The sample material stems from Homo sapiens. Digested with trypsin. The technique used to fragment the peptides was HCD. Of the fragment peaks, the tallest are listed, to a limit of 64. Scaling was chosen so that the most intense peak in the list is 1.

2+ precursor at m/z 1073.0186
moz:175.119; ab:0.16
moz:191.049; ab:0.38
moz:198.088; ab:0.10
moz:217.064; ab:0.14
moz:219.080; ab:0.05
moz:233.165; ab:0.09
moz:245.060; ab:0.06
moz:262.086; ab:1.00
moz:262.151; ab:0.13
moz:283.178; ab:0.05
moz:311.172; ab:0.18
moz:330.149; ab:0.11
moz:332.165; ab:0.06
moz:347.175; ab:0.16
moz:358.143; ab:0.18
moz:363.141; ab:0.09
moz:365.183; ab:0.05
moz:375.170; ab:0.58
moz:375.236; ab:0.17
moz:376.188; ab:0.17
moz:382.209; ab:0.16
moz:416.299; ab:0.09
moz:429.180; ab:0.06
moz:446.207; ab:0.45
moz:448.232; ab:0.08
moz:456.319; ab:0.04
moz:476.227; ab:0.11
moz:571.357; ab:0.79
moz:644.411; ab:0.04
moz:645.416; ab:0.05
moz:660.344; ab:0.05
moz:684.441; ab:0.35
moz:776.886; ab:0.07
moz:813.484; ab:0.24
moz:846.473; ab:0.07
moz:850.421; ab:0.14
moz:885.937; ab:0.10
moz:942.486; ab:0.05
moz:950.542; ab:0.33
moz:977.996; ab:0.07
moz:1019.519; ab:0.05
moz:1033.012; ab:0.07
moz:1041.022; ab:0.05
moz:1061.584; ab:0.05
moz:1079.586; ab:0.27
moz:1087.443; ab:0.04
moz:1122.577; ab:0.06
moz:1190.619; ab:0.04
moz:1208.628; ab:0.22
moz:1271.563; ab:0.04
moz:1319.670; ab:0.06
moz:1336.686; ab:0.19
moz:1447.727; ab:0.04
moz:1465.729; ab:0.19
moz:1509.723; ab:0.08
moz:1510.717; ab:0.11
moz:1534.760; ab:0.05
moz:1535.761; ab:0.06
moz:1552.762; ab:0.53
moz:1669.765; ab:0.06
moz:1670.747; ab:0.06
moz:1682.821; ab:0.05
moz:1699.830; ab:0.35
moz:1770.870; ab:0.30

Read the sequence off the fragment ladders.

From precursor m/z 1073.0186 and charge 2+, the neutral mass comes to 2144.023 Da.

y ladder (C-terminus first), start = water + proton (19.018):
y1 175.119: +156.101 = R
y2 262.151: +87.032 = S
y3 375.236: +113.085 = L/I
y5 571.357: +196.121 = a gap that could be P + V
y6 684.441: +113.084 = L/I
y7 813.484: +129.043 = E
y8 950.542: +137.058 = H
y9 1079.586: +129.044 = E
y10 1208.628: +129.042 = E
y11 1336.686: +128.058 = Q
y12 1465.729: +129.043 = E
y13 1552.762: +87.033 = S
y14 1699.830: +147.068 = F
y15 1770.870: +71.040 = A
From the end of the y ladder to the whole peptide (MH+): 374.16 = residues not identified by this step

Reading from the N-terminal end, the b series starts at a proton (1.007):
b1 191.049: +190.042 = M(+15.99) with the terminal +43.01
b2 262.086: +71.037 = A
b3 375.170: +113.084 = L/I
b4 446.207: +71.037 = A

Reading, N- to C-terminus: [Carbamyl]-M[Oxidation]ALAFSEQEEHEL{196.121}LSR (unresolved stretches are given as masses). Leu and Ile weigh the same, so both are written L.

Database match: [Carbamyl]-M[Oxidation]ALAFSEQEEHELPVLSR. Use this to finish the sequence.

196.121: PV, 196.121 by calculation
Its calculated mass is 2144.021 Da, and the precursor gives 2144.023.

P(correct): 99%
Annotated peaks: y1 (175.119), y2 (262.151), y3 (375.236), y5 (571.357), y6 (684.441), y7 (813.484), y8 (950.542), y9 (1079.586), y10 (1208.628), y11 (1336.686), y12 (1465.729), y13 (1552.762), y13 2+ (776.886), y14 (1699.830), y14 2+ (850.421), y15 (1770.870), y15 2+ (885.937), y16 2+ (942.486), y17 2+ (977.996), b1 (191.049), b2 (262.086), b3 (375.170), b4 (446.207), y9-H2O (1061.584), y10-H2O (1190.619), y11-NH3 (1319.670), y12-H2O (1447.727), y13-H2O (1534.760), b2-CH4SO (198.088), b3-CH4SO (311.172), b4-CH4SO (382.209), a3 (347.175), prec-CH4SO 2+ (1041.022), y13-H2O isotope (1535.761)